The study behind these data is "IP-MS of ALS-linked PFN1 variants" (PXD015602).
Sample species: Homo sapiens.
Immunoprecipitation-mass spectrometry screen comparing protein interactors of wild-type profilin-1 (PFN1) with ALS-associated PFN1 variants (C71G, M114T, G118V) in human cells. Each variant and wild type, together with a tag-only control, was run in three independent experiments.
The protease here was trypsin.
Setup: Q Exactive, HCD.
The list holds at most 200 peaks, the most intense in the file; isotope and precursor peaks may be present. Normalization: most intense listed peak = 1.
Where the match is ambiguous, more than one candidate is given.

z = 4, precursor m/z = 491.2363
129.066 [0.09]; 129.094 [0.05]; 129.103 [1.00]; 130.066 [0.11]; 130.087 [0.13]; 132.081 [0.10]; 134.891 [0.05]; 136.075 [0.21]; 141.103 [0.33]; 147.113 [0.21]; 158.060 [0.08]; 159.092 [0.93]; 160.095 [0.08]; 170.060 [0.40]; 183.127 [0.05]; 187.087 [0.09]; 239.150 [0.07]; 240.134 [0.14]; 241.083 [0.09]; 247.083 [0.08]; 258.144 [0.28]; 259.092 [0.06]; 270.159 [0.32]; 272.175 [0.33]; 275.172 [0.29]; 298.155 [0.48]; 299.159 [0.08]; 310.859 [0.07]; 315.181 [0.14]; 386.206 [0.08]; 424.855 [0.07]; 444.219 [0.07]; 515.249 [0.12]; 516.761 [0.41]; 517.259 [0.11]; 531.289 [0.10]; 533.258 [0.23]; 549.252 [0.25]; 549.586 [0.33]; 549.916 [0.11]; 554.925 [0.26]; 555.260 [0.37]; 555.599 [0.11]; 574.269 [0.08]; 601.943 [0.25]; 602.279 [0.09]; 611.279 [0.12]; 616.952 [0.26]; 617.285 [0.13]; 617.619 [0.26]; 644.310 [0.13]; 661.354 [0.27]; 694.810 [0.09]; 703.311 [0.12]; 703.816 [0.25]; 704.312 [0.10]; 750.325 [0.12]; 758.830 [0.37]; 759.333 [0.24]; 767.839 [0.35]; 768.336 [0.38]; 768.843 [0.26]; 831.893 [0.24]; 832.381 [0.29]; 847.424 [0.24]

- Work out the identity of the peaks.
  y_1-18 129.103
y_1-17 130.087
y_1 147.113
Imm-W 159.092
Imm-W isotope 160.095
internal EE-18 241.083
y_2-17 258.144
internal EE 259.092
a_2 272.175
y_2 275.172
internal WK 315.181
y_3-18 386.206
y_4-18 515.249
y_8^2+ 516.761
y_8^2+ isotope 517.259
y_4 533.258
b_9-18^2+ 549.252
y_13^3+ 554.925
y_13^3+ isotope 555.260
y_13^3+ 2nd isotope 555.599
y_9^2+ 574.269
y_14^3+ 616.952
y_14^3+ isotope 617.285
y_14^3+ 2nd isotope 617.619
y_5 661.354
y_11-17^2+ 694.810
y_11^2+ 703.311
y_12-18^2+ 758.830
y_12-18^2+ isotope 759.333
y_12^2+ 767.839
y_12^2+ isotope 768.336
y_12^2+ 2nd isotope 768.843
y_13^2+ 831.893
y_6 847.424

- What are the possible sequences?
  1. LWKEEEDGQWKEEQK - near certain, 99%